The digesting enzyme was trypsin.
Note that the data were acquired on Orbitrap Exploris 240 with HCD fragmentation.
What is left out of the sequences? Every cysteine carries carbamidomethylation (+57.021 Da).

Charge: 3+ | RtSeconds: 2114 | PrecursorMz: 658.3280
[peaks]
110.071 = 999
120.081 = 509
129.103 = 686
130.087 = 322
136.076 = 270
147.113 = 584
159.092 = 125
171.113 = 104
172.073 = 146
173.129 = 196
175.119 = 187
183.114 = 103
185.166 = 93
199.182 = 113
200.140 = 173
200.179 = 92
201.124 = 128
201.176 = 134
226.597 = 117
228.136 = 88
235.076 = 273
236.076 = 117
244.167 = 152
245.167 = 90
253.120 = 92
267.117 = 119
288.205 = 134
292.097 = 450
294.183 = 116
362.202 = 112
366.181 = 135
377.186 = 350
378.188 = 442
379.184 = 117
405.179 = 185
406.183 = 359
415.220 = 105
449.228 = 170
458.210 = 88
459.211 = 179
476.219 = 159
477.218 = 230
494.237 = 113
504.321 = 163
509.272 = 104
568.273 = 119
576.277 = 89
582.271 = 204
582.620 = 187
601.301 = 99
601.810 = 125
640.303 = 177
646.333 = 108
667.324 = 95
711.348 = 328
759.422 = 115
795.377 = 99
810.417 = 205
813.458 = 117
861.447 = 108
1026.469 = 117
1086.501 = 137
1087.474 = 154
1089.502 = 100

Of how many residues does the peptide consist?
The peptide has 18 residues.

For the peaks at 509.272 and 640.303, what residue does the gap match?
gap=131.031; residue=methionine (M); residue mass=131.040

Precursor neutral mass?
1971.962 Da, i.e. (m/z − 1.00728) × 3.

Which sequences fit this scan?
LDHQVNFGDHVAMFGSAK, probability 90%

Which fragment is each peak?
Imm-H 110.07, y1-H2O 129.10, y1 147.11, Imm-F 120.08, y7 711.35, y1-NH3 130.09, b4-NH3 477.22, y8 810.42, b10++ 582.27, y6 640.30, y2-H2O 200.14, b4-H2O 476.22, b3 366.18, a2 201.12, b9 1026.47, b4 494.24, y4 362.20, y5 509.27, y15-H2O++ 795.38, b12++ 667.32, b5-NH3 576.28

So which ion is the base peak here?
Peak m/z 110.071 -> Imm-H: the immonium ion of histidine.

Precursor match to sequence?
A theoretical m/z of 658.3160 puts the error at +18.2 ppm.

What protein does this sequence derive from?
Phosphoglucan, water dikinase, chloroplastic (GWD3, Q6ZY51), residues 80 to 97; number of other genes with the same peptide: 4.

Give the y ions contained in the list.
y1, y4, y5, y6, y7 and y8.